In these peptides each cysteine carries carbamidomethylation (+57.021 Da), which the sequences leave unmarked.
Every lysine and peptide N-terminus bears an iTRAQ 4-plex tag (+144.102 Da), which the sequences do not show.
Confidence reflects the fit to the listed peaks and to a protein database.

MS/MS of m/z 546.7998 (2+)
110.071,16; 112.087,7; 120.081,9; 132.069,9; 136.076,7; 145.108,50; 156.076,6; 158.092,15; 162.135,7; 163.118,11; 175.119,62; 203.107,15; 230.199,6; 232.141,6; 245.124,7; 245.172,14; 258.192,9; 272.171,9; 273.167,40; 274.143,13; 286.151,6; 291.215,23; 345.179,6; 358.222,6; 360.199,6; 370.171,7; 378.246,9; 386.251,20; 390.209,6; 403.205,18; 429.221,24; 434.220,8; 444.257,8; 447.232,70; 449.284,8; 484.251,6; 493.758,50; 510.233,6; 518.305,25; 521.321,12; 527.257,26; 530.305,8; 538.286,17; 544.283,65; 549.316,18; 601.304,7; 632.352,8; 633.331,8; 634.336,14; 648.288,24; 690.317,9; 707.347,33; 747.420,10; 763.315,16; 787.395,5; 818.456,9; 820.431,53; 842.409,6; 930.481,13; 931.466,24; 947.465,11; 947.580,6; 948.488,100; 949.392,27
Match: QLYPSGQR (0.99)
PTMs: only the fixed ones | Elemental formula: C45[13C]3H77N14[15N]O14 | Explained intensity: 49% | Cleavages seen: 6 of 7 | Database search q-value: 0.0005 | Protein match: Malonate--CoA ligase ACSF3, mitochondrial (Acsf3, Q3URE1) | Taxon: Mus musculus
Explained peaks:
110.071,16 n/a; 112.087,7 imm R-NH3; 120.081,9 n/a; 132.069,9 n/a; 136.076,7 imm Y; 145.108,50 intact tag; 156.076,6 n/a; 158.092,15 y1-NH3; 162.135,7 n/a; 163.118,11 n/a; 175.119,62 y1; 203.107,15 n/a; 230.199,6 n/a; 232.141,6 n/a; 245.124,7 n/a; 245.172,14 a1; 258.192,9 n/a; 272.171,9 n/a; 273.167,40 b1; 274.143,13 n/a; 286.151,6 y2-NH3; 291.215,23 n/a; 345.179,6 n/a; 358.222,6 n/a; 360.199,6 y3; 370.171,7 internal PSGQ; 378.246,9 n/a; 386.251,20 b2; 390.209,6 n/a; 403.205,18 n/a; 429.221,24 y4-H2O; 434.220,8 n/a; 444.257,8 n/a; 447.232,70 y4; 449.284,8 n/a; 484.251,6 n/a; 493.758,50 n/a; 510.233,6 n/a; 518.305,25 n/a; 521.321,12 a3; 527.257,26 y5-NH3; 530.305,8 n/a; 538.286,17 precursor-NH3^2; 544.283,65 y5; 549.316,18 b3; 601.304,7 n/a; 632.352,8 n/a; 633.331,8 n/a; 634.336,14 n/a; 648.288,24 n/a; 690.317,9 y6-NH3; 707.347,33 y6; 747.420,10 n/a; 763.315,16 n/a; 787.395,5 n/a; 818.456,9 n/a; 820.431,53 y7; 842.409,6 n/a; 930.481,13 n/a; 931.466,24 n/a; 947.465,11 n/a; 947.580,6 n/a; 948.488,100 n/a; 949.392,27 n/a

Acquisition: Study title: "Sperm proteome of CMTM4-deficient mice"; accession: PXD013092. Sample: Mus musculus. Recorded for this sample: material: sperm; itraq mix: Cmtm4 knockout and wild type. The proteins underwent trypsin digestion. The experiment used Q Exactive as its mass spectrometer.